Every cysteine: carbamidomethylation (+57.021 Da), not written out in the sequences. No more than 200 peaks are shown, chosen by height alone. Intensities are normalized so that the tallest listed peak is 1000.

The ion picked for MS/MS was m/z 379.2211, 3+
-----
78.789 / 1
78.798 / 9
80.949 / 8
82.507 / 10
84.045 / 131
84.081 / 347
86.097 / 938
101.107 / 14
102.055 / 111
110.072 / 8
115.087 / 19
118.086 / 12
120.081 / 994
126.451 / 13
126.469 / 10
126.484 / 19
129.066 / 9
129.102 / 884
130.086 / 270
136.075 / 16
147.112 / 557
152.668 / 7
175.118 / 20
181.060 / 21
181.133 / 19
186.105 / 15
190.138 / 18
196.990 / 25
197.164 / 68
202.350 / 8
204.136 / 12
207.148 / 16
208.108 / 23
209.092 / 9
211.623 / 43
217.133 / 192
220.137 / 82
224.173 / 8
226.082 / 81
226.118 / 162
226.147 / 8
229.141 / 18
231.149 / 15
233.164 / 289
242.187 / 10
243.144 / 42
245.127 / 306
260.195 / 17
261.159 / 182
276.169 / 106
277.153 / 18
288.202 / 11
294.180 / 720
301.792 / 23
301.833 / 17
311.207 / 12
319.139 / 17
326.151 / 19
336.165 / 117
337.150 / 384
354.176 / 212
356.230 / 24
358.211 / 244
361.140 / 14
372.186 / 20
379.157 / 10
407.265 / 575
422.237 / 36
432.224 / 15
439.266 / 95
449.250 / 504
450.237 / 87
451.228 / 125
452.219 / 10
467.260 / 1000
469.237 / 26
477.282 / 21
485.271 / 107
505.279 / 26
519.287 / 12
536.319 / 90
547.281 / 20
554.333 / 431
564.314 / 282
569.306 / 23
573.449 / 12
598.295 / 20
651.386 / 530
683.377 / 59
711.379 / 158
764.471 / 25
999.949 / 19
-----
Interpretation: ENKLPFLFK, 99%
Mods: none
Formula: C56H86N12O13
Theoretical neutral mass: 1134.6437 Da
Mass error: -2.0 ppm
Intensity explained: 80%
Cleavages seen: 6 of 8
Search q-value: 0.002
From protein: Mannose-6-phosphate isomerase (SMACR_06928, A0A8S8ZS65)
Location: 38-46
Explained peaks: imm E-H2O at 84.045, imm K-NH3 at 84.081, imm L/I at 86.097, imm K at 101.107, a1 at 102.055, imm F at 120.081, y1-H2O at 129.102, y1-NH3 at 130.086, y1 at 147.112, y3 2+ at 204.136, int. PF-CO at 217.133, b2-H2O at 226.082, int. FL-CO at 233.164, int. KL at 242.187, int. NK at 243.144, int. PF at 245.127, int. FL at 261.159, y2-H2O at 276.169, y2-NH3 at 277.153, y2 at 294.180, b3-H2O at 354.176, int. NKL at 356.230, int. LPF at 358.211, b3 at 372.186, y3 at 407.265, b4-H2O at 467.260, b4 at 485.271, int. PFLF at 505.279, y4-H2O at 536.319, y4 at 554.333, b5-H2O at 564.314, y5 at 651.386, b6-H2O at 711.379, y6 at 764.471

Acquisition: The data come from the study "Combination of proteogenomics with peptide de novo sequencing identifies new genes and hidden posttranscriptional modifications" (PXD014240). Species: Sordaria macrospora. Conditions of this sample: strain: R19027 (wild type); genotype: wild type; genome: PRJNA391581; material: mycelium; time: 7 days; medium: BMM liquid medium; method: trypsin digestion, pH 8. Enzymatic digestion was performed using trypsin.